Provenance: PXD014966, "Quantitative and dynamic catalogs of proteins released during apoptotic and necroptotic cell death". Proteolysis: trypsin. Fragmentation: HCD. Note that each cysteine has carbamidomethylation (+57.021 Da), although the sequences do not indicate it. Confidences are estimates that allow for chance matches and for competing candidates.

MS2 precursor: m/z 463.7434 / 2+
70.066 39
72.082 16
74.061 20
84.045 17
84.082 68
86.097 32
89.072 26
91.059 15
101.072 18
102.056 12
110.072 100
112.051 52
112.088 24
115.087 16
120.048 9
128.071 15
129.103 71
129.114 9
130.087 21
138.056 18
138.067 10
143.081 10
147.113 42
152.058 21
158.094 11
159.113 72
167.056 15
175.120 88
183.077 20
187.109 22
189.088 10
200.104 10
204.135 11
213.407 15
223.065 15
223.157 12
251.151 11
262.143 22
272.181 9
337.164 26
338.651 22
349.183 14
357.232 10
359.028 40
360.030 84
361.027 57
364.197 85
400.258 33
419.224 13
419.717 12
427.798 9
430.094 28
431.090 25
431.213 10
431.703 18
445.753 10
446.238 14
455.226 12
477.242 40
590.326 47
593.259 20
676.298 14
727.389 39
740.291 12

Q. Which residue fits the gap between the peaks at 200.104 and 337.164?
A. Here the gap is 137.060, a match for histidine (H) with its residue mass of 137.059.

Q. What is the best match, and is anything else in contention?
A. AQHLQSSR
Confidence: secure, 99%

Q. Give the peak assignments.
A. {"imm H": 110.072, "y1": 175.120, "y6++": 364.197, "y5": 590.326, "y4": 477.242, "y6": 727.389, "imm L/I": 86.097, "b3": 337.164, "imm R-NH3": 112.088, "b2-NH3": 183.077, "imm Q": 101.072, "imm Q-NH3": 84.045, "y3": 349.183, "y7-H2O++": 419.224, "y7-NH3++": 419.717, "parent-NH3++": 455.226, "y1-NH3": 158.094, "b2": 200.104, "imm R": 129.114}

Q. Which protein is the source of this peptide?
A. Transforming growth factor beta-1 proprotein (TGFB1, P01137), residues 268 to 275.

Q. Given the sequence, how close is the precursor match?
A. The mass error is -0.8 ppm, as the calculated m/z is 463.7438.

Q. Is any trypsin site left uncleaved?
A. None.